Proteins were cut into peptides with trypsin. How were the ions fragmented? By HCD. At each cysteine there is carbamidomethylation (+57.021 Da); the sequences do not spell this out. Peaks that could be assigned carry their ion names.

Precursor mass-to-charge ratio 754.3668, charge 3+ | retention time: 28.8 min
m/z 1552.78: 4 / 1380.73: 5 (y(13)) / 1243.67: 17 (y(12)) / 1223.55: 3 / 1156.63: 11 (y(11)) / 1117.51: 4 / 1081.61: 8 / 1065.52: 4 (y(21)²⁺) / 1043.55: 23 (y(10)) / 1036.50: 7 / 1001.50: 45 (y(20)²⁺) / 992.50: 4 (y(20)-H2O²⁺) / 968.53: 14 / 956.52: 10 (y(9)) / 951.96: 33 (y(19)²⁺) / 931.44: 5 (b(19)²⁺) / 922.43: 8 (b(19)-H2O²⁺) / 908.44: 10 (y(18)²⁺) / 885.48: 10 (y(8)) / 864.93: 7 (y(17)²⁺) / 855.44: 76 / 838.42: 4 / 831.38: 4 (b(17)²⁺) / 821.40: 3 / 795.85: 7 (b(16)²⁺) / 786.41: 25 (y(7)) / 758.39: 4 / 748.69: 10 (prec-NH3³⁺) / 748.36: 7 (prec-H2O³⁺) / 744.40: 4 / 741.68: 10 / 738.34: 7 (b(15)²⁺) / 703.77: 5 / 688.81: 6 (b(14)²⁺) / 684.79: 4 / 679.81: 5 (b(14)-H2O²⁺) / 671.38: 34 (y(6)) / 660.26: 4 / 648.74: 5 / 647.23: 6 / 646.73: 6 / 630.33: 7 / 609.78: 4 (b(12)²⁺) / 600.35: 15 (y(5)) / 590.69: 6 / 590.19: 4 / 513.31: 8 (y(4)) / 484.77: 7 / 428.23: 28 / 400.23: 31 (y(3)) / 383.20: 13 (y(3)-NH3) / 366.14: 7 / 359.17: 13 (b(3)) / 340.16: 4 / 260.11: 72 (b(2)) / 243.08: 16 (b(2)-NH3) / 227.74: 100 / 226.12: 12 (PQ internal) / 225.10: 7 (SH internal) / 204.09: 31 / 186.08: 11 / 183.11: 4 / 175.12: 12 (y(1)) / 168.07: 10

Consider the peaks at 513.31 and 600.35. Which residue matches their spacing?
A residue mass of 87.03, that of serine (S), matches the observed gap of 87.04.

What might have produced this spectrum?
MQVSSSSSSHSLSAVDASLPQR (confidence 99%)

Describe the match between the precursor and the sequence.
theoretical_mz=754.3657; error=+1.4 ppm.

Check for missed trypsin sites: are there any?
Missed sites: 0.

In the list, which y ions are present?
y1, y3, y4, y5, y6, y7, y8, y9, y10, y11, y12, y13, y17, y18, y19, y20 and y21.